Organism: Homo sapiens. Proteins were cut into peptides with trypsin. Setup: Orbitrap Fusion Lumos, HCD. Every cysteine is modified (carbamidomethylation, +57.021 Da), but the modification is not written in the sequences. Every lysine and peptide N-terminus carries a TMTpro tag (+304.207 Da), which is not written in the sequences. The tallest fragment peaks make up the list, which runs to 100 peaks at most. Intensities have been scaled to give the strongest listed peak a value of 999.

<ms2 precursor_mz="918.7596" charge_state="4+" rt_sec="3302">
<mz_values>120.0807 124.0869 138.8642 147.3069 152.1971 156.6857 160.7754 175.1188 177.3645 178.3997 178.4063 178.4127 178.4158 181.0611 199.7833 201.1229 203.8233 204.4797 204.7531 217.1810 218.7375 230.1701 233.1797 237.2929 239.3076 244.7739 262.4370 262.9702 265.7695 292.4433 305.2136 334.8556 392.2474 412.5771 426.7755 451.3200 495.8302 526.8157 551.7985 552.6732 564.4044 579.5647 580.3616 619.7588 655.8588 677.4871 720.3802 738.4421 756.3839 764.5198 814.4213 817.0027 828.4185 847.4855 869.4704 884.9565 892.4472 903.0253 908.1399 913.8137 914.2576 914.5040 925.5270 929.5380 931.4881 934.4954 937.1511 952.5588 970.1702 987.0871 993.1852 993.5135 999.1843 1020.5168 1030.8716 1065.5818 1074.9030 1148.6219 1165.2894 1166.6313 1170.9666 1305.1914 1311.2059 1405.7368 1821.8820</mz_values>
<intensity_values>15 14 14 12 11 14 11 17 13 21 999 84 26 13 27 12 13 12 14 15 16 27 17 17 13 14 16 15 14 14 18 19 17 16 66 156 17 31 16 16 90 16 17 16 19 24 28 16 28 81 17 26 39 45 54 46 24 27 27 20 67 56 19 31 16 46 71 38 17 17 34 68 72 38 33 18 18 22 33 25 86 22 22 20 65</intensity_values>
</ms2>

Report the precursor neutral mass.
3671.009 Da, which is the difference m/z − 1.00728 multiplied by 4.

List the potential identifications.
KDAEEEESELVGDRPTTLNSVSLLK
Match probability: 99%

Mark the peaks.
305.2136 = cleaved tag, 426.7755 = b2(2+), 451.3200 = y1, 526.8157 = b4(2+), 564.4044 = y2, 655.8588 = b6(2+), 677.4871 = y3, 720.3802 = b7(2+), 764.5198 = y4, 817.0027 = y12(2+), 828.4185 = b9(2+), 884.9565 = b10(2+), 903.0253 = y14(2+), 908.1399 = b19(3+), 914.2576 = precursor-H2O(4+), 914.5040 = precursor-NH3(4+), 934.4954 = b11(2+), 937.1511 = b20(3+), 952.5588 = y15(2+), 970.1702 = b21(3+), 999.1843 = b22(3+), 1020.5168 = b13(2+)

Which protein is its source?
Isoform 3 of YLP motif-containing protein 1 (YLPM1, P49750-3), residues 1833 to 1857.

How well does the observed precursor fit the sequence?
The m/z should be 918.7594 in theory, so the error is +0.2 ppm.

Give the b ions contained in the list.
b2, b4, b6, b7, b9, b10, b11, b13, b19, b20, b21 and b22.